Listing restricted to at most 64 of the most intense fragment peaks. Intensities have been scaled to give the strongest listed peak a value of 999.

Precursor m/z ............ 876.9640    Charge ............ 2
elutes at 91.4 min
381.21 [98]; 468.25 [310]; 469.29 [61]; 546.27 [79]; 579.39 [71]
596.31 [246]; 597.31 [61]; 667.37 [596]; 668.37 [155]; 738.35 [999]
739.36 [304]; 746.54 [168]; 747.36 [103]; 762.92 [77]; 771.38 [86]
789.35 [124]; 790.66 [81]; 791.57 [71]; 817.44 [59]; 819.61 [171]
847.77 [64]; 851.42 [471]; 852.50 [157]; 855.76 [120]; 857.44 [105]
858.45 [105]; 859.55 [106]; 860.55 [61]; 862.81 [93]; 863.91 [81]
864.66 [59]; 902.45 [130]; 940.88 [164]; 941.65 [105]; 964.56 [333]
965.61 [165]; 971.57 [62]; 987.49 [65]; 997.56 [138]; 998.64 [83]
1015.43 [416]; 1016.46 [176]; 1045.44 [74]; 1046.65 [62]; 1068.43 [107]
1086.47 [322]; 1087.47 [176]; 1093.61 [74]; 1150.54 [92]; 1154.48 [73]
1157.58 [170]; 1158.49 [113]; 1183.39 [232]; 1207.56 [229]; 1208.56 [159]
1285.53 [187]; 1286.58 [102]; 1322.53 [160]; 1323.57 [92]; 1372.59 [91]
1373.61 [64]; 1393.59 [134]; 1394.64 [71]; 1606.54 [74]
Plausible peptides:
1) LFVADGGELLAAQSYAK | 0.99
Mods: none
Elemental formula: C80H125N19O25
Mass error: +2.3 ppm
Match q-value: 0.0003
Source protein: Aspartate aminotransferase (KIW84_050769, A0A9D5ACJ8)
Measured neutral mass: 1751.913 Da
Residues the ladder does not order: L1-V3, Y15-A16
Fragment annotation: 381.21 [y3], 468.25 [y4], 469.29 [y4 M+1], 546.27 [b5], 596.31 [y5], 597.31 [y5 M+1], 667.37 [y6], 668.37 [y6 M+1], 738.35 [y7], 739.36 [y7 M+1], 771.38 [b8-H2O], 789.35 [b8], 851.42 [y8], 852.50 [y8 M+1], 902.45 [b9], 964.56 [y9], 965.61 [y9 M+1], 987.49 [a10], 997.56 [b10-H2O], 998.64 [b10-H2O M+1], 1015.43 [b10], 1016.46 [b10 M+1], 1068.43 [b11-H2O], 1086.47 [b11], 1087.47 [b11 M+1], 1093.61 [y10], 1150.54 [y11], 1157.58 [b12], 1158.49 [b12 M+1], 1207.56 [y12], 1208.56 [y12 M+1], 1285.53 [b13], 1286.58 [b13 M+1], 1322.53 [y13], 1323.57 [y13 M+1], 1372.59 [b14], 1373.61 [b14 M+1], 1393.59 [y14], 1394.64 [y14 M+1], 1606.54 [b16]

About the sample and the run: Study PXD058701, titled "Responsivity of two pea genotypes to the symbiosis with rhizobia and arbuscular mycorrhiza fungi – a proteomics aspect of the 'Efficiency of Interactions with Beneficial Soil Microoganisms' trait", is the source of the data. Sample species: Lathyrus oleraceus. Conditions of this sample: strain: k-3358 (low responsive); material: root; treatment: non-inoculated control; time: 4 weeks growth; medium: non-sterile soil. For digestion, trypsin was used. Fragmentation was carried out by CID, with LTQ Orbitrap as the instrument. Fragment masses are of low resolution, good to about 0.5 m/z.